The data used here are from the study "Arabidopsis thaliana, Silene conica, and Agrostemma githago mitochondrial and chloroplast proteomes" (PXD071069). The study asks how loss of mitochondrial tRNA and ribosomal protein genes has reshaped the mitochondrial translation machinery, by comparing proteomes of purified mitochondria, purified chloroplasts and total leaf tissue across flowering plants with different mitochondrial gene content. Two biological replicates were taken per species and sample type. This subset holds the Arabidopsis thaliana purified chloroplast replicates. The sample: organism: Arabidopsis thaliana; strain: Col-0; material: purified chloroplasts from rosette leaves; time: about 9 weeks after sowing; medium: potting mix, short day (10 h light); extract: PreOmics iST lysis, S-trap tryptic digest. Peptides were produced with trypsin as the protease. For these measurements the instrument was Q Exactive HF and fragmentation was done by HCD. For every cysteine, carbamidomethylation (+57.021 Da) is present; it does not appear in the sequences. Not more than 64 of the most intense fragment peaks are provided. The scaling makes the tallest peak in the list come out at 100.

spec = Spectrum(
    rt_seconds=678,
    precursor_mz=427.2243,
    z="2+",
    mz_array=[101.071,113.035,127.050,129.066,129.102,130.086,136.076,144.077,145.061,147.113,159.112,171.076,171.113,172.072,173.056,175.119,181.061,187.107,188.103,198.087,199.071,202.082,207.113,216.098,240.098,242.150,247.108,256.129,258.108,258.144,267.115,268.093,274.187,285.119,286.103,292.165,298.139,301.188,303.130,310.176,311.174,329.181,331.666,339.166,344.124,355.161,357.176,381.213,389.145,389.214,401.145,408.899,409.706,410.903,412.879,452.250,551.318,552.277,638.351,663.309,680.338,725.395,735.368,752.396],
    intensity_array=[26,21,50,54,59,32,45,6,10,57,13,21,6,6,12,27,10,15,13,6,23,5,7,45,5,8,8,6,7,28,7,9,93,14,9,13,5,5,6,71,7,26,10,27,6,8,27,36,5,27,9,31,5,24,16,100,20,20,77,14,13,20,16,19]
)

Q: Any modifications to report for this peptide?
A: No modifications to list.

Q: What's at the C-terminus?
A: Lysine, i.e. K.

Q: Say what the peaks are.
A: 147.113 y1 +K, 310.176 y2 +Y, 381.213 y3 +A, 452.250 y4 +A, 551.318 y5 +V, 638.351 y6 +S, 752.396 y7 +N, 216.098 b2 +TN, 303.130 b3 +S, 129.102 y1-H2O, 130.086 y1-NH3, 292.165 y2-H2O, 735.368 y7-NH3, 198.087 b2-H2O, 199.071 b2-NH3, 285.119 b3-H2O, 286.103 b3-NH3, 188.103 a2, 159.112 int(SV-CO), 171.113 int(VA), 187.107 int(SV), 202.082 int(NS), 242.150 int(VAA), 258.144 int(SVA), 329.181 int(SVAA), 136.076 immonium Y

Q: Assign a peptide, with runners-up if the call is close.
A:
1) TNSVAAYK - high

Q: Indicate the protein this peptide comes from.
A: Glutamate synthase 1 [NADH], chloroplastic (GLT1, Q9LV03, Arabidopsis thaliana), residues 963 to 970 (not unique: other genes encoding it, 3).